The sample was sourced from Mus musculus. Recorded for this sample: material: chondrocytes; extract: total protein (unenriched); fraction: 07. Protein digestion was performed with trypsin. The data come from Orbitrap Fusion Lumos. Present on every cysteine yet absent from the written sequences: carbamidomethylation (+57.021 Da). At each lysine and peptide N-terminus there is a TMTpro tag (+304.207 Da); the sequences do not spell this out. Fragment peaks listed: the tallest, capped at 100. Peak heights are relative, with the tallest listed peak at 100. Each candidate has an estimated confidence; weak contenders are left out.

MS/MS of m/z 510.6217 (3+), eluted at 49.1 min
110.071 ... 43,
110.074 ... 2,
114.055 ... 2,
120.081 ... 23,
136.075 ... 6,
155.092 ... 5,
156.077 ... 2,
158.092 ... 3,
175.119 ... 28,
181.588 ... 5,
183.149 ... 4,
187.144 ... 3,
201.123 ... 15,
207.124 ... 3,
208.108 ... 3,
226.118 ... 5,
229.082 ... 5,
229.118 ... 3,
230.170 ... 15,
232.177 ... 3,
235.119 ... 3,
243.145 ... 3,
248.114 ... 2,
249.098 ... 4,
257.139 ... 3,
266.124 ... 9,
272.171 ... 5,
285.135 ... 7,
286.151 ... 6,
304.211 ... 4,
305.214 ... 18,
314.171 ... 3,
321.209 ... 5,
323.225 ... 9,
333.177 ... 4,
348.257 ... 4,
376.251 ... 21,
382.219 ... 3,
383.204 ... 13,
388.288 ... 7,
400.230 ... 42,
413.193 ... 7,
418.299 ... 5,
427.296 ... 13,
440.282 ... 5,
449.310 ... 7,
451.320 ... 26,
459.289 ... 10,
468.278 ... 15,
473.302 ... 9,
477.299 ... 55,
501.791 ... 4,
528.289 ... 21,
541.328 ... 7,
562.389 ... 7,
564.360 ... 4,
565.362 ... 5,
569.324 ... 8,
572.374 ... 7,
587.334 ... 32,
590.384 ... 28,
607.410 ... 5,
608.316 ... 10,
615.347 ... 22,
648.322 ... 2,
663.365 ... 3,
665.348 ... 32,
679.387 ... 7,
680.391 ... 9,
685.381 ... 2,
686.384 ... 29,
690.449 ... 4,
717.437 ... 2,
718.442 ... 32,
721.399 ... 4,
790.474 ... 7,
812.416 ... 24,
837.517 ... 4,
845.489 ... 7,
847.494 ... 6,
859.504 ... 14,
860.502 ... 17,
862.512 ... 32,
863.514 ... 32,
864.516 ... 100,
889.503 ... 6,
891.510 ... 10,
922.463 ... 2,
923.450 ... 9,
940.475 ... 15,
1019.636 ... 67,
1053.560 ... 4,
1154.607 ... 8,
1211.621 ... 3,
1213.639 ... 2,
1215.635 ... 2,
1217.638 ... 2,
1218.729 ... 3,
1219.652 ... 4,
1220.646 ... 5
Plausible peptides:
- ATIQFHQPQR	high
Mods: only the fixed ones
Chemical formula: C62[13C]7H109N19[15N]2O18
Monoisotopic mass: 1528.8435 Da
Mass error: -0.1 ppm
Cleavages seen: 8 of 9
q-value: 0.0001
Organism: Mus musculus
Residues the ladder does not order: P8-Q9
Peak labels: 110.071: imm. H, 120.081: imm. F, 158.092: y1-17, 175.119: y1, 286.151: y2-17, 305.214: whole tag, 333.177: y5^2+, 348.257: a1, 376.251: b1, 382.219: y3-18, 383.204: y3-17, 400.230: y3, 413.193: internal QFH, 459.289: b2-18, 477.299: b2, 501.791: b6^2+, 528.289: y4, 562.389: a3, 572.374: b3-18, 590.384: b3, 648.322: y5-17, 665.348: y5, 690.449: a4, 718.442: b4, 812.416: y6, 847.494: b5-18, 923.450: y7-17, 940.475: y7, 1053.560: y8, 1154.607: y9